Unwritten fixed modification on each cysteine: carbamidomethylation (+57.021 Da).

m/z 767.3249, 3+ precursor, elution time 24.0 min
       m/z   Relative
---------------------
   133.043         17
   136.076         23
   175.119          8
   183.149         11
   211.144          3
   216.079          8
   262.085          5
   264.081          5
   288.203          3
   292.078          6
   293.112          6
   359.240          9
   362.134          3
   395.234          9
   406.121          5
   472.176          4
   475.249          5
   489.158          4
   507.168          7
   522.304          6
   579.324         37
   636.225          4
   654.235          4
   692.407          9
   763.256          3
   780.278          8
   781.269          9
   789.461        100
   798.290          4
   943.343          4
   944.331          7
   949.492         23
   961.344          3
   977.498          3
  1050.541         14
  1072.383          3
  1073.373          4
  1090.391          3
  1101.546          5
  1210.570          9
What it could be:
  CMNTFGSYECTCPIGYALR | 99%
Formula: C97H146N26O31S4 | Theoretical neutral mass: 2298.9530 Da | Precursor mass error: -0.1 ppm | Bonds covered: 15 of 18 | Taxon: Homo sapiens | Order not shown by the fragments: C1-M2, G6-S7, Y8-E9
Assigned peaks:
* 133.043 = a1
* 136.076 = Y immonium
* 175.119 = y1
* 183.149 = int PI-CO
* 211.144 = int PI
* 262.085 = int CT
* 264.081 = a2
* 288.203 = y2
* 292.078 = b2
* 293.112 = int YE
* 359.240 = y3
* 395.234 = y7++
* 406.121 = b3
* 475.249 = y8++
* 489.158 = b4-H2O
* 507.168 = b4
* 522.304 = y4
* 579.324 = y5
* 636.225 = b5-H2O
* 654.235 = b5
* 692.407 = y6
* 780.278 = b7-H2O
* 781.269 = b7-NH3
* 789.461 = y7
* 798.290 = b7
* 943.343 = b8-H2O
* 944.331 = b8-NH3
* 949.492 = y8
* 1050.541 = y9
* 1072.383 = b9-H2O
* 1073.373 = b9-NH3
* 1090.391 = b9
* 1210.570 = y10

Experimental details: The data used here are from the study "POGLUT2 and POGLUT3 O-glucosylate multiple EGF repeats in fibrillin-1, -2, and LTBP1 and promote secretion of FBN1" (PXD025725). Organism: Homo sapiens. Sample details: strain: HEK293T; material: recombinant protein purified from conditioned medium; genotype: wild type; protein: FBN2 C-terminal fragment. The sample was digested using trypsin. MS/MS on Q Exactive, fragmentation by HCD.